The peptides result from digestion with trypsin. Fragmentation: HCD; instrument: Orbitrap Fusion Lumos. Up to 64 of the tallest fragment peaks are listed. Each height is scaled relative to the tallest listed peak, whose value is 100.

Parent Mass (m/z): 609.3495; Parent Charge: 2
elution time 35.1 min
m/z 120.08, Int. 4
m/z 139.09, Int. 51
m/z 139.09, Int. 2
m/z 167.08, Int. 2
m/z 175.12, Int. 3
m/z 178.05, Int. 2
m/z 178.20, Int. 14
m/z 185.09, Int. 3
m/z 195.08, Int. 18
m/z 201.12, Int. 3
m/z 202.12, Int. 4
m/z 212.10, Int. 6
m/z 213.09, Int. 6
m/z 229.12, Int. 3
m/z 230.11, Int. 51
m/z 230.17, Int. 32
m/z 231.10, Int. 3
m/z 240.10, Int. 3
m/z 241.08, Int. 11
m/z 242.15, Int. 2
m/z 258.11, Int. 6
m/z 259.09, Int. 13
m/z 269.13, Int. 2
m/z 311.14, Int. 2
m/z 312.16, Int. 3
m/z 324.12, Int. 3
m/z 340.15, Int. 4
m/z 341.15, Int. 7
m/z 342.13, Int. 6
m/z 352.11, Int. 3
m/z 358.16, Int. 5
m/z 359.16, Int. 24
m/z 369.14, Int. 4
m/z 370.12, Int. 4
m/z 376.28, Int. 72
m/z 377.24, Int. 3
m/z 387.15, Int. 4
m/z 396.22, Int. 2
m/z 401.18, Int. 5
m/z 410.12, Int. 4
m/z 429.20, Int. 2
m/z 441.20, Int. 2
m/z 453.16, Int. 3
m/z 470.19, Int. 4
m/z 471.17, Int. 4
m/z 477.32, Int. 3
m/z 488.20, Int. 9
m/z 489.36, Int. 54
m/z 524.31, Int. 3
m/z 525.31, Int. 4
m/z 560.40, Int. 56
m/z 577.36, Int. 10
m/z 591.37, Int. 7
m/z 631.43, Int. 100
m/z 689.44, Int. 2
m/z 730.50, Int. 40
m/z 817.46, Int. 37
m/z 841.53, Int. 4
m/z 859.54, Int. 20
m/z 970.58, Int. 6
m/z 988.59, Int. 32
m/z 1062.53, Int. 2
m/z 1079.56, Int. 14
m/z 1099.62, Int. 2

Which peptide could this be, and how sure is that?
TQEEVAALK[+229.1629]
Posterior probability: 0.99

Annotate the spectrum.
376.28: y(1)
489.36: y(2)
560.40: y(3)
631.43: y(4)
730.50: y(5)
859.54: y(6)
988.59: y(7)
230.11: b(2)
359.16: b(3)
488.20: b(4)
841.53: y(6)-H2O
970.58: y(7)-H2O
1099.62: y(8)-NH3
212.10: b(2)-H2O
213.09: b(2)-NH3
341.15: b(3)-H2O
342.13: b(3)-NH3
470.19: b(4)-H2O
471.17: b(4)-NH3
202.12: a(2)
201.12: EV-CO internal
229.12: EV internal
231.10: EE-CO internal
240.10: QE-H2O internal
241.08: EE-H2O internal
242.15: VAA internal
258.11: QE internal
259.09: EE internal
340.15: EEV-H2O internal
358.16: EEV internal
369.14: QEE-H2O internal
387.15: QEE internal
429.20: EEVA internal
230.17: cleaved tag

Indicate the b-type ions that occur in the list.
b2, b3 and b4.

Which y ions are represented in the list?
y1, y2, y3, y4, y5, y6 and y7.

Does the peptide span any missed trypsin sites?
None were missed.

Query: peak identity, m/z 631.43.
You are looking at y(4) at m/z 631.43, which corresponds to the last 4 residues (AALK), charge 1+.